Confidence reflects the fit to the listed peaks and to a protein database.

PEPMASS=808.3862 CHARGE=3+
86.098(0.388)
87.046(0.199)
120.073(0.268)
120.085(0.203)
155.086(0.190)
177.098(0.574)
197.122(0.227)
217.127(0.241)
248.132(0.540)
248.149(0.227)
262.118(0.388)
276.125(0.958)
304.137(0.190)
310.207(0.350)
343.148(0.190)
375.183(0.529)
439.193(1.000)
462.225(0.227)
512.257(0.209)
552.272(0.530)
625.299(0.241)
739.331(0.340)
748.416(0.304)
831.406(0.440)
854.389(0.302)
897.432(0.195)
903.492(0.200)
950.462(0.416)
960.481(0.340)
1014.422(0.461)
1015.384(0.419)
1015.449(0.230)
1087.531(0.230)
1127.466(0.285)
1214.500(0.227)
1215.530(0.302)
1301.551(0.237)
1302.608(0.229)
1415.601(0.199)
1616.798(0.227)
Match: (cam)-FAYIPVIFNSSIC(cam)DNYSAER [likely]
Interpreted peaks: b3 (439.19) | b2 (276.13) | a1 (177.10) | a2 (248.13) | b4 (552.27) | y3 (375.18) | y8 (1014.42) | L/I immonium (86.10) | int. FN (262.12) | int. IPV (310.21) | y6 (739.33) | b6 (748.42) | y7 (854.39) | y9 (1127.47) | y5 (625.30) | y11 (1301.55) | y4 (462.23) | y10 (1214.50) | y12 (1415.60) | y5-H2O^2 (304.14)

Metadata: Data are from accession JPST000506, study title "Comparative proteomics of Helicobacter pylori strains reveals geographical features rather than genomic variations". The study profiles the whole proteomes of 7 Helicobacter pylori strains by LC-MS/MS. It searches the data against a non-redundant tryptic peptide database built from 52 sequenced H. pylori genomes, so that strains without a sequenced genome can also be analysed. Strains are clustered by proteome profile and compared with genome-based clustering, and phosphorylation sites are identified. Sample conditions: organism: Helicobacter pylori. Protease: trypsin.